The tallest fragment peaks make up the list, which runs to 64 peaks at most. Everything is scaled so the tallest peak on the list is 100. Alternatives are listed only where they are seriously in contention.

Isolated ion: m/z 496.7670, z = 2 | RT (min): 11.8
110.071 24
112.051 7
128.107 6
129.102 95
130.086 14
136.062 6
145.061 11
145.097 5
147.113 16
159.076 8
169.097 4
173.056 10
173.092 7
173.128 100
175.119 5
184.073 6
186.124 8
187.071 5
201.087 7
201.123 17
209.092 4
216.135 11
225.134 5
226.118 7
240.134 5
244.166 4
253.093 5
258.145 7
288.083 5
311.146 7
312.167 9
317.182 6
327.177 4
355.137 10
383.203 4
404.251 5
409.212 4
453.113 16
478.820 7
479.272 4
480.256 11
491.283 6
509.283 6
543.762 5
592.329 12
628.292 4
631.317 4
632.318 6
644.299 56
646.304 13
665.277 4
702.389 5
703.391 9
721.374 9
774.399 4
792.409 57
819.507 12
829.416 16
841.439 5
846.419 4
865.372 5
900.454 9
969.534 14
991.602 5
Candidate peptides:
#1 TVAETSKEK [very high]
Mods: none; Calculated monoisotopic mass: 991.5186 Da; Precursor error: +0.9 ppm; Explained intensity: 47%; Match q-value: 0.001; Order not fixed by the main ion series: T1-V2, K7-E8
Ion assignments: 129.102 y1-H2O, 130.086 y1-NH3, 147.113 y1, 173.128 a2, 201.123 b2, 244.166 a3, 258.145 y2-H2O, 317.182 internal TSK, 404.251 y3, 491.283 y4, 592.329 y5, 721.374 y6, 774.399 y7-H2O, 792.409 y7, 846.419 b8

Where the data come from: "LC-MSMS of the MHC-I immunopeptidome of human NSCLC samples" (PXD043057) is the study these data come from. Origin (species): Homo sapiens. Recorded for this sample: material: lung tumor tissue; clinical group: non-small cell lung carcinoma; extract: MHC class I immunoprecipitation (W6/32), eluted peptides. No digest: the peptides were measured without adding a protease. Acquired on orbitrap.